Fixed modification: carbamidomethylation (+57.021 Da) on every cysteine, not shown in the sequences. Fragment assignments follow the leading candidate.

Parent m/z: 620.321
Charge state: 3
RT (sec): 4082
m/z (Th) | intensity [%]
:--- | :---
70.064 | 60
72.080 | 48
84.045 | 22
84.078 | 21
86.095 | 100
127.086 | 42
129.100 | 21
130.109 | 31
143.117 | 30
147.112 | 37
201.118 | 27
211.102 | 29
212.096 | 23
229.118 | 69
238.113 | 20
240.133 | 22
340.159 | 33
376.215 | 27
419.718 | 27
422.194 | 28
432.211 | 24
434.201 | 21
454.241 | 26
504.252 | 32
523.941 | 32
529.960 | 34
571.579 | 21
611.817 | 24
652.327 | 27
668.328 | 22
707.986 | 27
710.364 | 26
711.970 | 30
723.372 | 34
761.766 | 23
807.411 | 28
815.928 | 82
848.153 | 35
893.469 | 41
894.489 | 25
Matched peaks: imm(P) 70.06, imm(V) 72.08, imm(E-H2O) 84.05, imm(L/I) 86.10, y1-H2O 129.10, y1 147.11, b2 229.12, internal PNQ 340.16, y3 376.22, y5 652.33, y6 723.37, y14-NH3^2 807.41, y14^2 815.93, y8 893.47
Sequences that fit:
1) IDPNQVQK(+43.01)GLAEFTQK | unlikely
Measured neutral mass: 1857.941 Da

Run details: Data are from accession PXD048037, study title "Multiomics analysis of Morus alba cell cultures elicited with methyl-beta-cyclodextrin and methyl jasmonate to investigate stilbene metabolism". In terms of species, the sample is from Morus alba. Recorded for this sample: material: suspension culture cells; extract: total protein, phenol extraction, tryptic digest. Protein cleavage by trypsin. Acquired on 6550 iFunnel Q-TOF LC/MS with CID.